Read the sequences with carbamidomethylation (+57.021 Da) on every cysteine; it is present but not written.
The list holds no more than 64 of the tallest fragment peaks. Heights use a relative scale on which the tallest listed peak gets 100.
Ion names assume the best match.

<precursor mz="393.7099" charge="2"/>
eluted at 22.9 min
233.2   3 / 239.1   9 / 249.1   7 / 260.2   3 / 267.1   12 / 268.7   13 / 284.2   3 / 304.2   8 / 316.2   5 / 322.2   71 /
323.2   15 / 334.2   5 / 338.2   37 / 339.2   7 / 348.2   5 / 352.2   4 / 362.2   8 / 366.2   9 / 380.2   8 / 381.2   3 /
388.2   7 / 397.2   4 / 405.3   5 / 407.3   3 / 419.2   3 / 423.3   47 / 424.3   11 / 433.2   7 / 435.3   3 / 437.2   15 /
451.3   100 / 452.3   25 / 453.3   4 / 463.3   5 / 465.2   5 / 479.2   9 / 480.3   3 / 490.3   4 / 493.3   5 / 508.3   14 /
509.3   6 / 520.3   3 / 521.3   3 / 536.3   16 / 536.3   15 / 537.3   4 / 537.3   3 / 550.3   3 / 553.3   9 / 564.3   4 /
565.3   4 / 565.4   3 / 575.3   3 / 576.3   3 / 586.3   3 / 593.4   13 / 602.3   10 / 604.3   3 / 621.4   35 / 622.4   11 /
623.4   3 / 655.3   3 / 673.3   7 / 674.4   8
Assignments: b3-H2O 304.2; b3 322.2; b4-H2O 433.2; b4 451.3; b4 iso1 452.3; y4 465.2; b5 564.3; y5 602.3; b6 621.4; b6 iso1 622.4; y6-H2O 655.3; y6 673.3
Leading candidate: LAHEIGF - 99%
Modified residues: none
Monoisotopic mass: 785.4072 Da
Mass error: -2.5 ppm
Bonds covered: 6 of 6
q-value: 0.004
Source protein: Parkinson disease protein 7 (PARK7, Q99497)
Residues: 113-119
Protein's organism: Homo sapiens
Order not fixed by the main ion series: none

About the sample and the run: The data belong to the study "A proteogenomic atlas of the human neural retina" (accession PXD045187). Material from Homo sapiens was analysed. Recorded for this sample: material: neural retina; clinical group: healthy (no visual impairment). Digestion: chymotrypsin. The measurements were made on timsTOF Pro 2. Fragment m/z values are accurate only to about 0.5.